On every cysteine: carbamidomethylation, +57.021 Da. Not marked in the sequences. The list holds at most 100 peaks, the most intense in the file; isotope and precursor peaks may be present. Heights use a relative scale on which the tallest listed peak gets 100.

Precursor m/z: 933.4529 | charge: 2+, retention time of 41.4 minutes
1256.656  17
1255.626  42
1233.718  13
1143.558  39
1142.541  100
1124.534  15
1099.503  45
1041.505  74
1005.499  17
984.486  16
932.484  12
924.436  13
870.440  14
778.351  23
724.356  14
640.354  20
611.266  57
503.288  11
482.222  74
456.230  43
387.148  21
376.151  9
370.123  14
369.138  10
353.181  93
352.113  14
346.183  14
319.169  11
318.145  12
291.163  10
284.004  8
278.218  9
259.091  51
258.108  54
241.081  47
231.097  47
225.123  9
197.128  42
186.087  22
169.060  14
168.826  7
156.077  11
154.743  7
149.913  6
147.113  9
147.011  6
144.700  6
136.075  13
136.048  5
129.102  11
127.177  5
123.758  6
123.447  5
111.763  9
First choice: [-17.0265]-QIQEEITGNTEALSGRH
Confidence: 99%
Mods: cyclisation to pyroglutamate on the N-terminus; Calculated mass: 1864.8915 Da; Precursor error: -0.1 ppm; Bond coverage: 11 of 16; Source protein: Alpha-parvin (PARVA, Q9NVD7); Order not fixed by the main ion series: Q1-I2, T10-E11, A12-L13, S14-R16
Matched peaks:
- 1142.54: y11
- 353.18: b3
- 482.22: b4
- 1041.51: y10
- 611.27: b5
- 258.11: int. QE
- 259.09: int. EE
- 241.08: int. EE-H2O
- 231.10: int. TE
- 456.23: y4
- 1255.63: y12
- 197.13: a2
- 387.15: int. QEE
- 640.35: y6
- 984.49: y9
- 1124.53: y11-H2O
- 724.36: b6
- 870.44: y8
- 156.08: y1
- 369.14: int. QEE-H2O
- 225.12: b2

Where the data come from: Biological source: Homo sapiens. The method of fragmentation was HCD.